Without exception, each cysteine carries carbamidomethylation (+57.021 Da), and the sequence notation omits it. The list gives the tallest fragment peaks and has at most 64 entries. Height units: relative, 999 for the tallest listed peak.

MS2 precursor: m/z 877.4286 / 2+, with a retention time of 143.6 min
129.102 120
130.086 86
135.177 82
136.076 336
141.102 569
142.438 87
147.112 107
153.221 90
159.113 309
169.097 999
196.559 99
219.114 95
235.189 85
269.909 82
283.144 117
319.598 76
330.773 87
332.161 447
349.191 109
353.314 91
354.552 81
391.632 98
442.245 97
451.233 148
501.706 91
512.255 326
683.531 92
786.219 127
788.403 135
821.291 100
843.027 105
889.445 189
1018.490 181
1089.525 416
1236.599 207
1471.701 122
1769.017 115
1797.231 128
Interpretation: SVPAYFAETLYYAMK
Reliability: confident
Mods: none | Molecular formula: C84H120N16O23S | Calculated mass: 1752.8433 Da | Precursor mass error: -0.4 ppm | Intensity explained: 59% | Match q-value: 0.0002 | Organism: Sparus aurata
Explained peaks:
b2-H2O: 169.097
y3-NH3: 332.161
y9: 1089.525
imm. Y: 136.076
y4: 512.255
a2: 159.113
y10: 1236.599
y7: 889.445
y8: 1018.490
y6: 788.403
y1-H2O: 129.102
y3: 349.191
y1: 147.112
internal-FA: 219.114
y1-NH3: 130.086

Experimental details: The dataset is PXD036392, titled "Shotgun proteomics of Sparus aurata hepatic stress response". The biological material was derived from Sparus aurata. Recorded for this sample: material: liver; trial: hypoxia; time: 48 h. Proteolytic enzyme: trypsin. Mass spectrometer: Q Exactive.